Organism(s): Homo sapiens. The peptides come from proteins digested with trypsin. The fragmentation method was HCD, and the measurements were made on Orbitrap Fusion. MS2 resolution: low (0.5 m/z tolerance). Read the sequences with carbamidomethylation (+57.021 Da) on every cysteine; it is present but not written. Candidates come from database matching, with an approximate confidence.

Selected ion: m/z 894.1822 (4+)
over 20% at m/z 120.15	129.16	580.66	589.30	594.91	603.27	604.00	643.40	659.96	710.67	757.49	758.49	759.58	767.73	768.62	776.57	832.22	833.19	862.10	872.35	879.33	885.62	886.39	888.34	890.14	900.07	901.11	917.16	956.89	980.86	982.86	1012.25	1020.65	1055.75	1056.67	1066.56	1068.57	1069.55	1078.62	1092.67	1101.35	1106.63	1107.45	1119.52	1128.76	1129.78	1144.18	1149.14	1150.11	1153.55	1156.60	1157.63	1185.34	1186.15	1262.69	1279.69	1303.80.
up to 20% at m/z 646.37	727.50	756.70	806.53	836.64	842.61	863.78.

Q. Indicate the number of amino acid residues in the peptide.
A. 30 amino acid residues.

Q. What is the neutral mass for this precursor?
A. 3572.700 Da, obtained as 4 × (m/z − 1.00728).

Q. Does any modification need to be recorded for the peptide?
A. No reportable modification.

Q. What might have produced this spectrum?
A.
1. KEGSTHNWQHITDQIGMFCFTGLKPEQVER, probability 0.99

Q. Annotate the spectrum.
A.
- y6, 757.49
- y7 +K, 885.62
- y9 +GL, 1055.75
- y10 +T, 1156.60
- y11 +F, 1303.80
- y15^2, 900.07
- y16^2 +I, 956.89
- y17^2 +Q, 1020.65
- y19^2 +TD, 1128.76
- y20^2 +I, 1185.34
- y28^3, 1106.63
- b9, 1068.57
- b10^2 +H, 603.27
- b11^2 +I, 659.96
- b12^2 +T, 710.67
- b14^2 +DQ, 832.22
- b15^2 +I, 888.34
- b16^2 +G, 917.16
- b17^2 +M, 982.86
- y5-17, 643.40
- b22-18^2, 1279.69
- parent-18^4, 890.14
- imm. F, 120.15
- y6 13C, 758.49
- y9 13C, 1056.67
- y10 13C, 1157.63

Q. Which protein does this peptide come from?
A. Aspartate aminotransferase, mitochondrial (GOT2, P00505), residues 364 to 393.

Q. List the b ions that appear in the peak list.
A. b9, b10, b11, b12, b14, b15, b16 and b17.

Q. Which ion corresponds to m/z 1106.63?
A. Ion: y28^3. m/z: 1106.63. Corresponds to the last 28 residues (GSTHNWQHITDQIGMFCFTGLKPEQVER), charge 3+.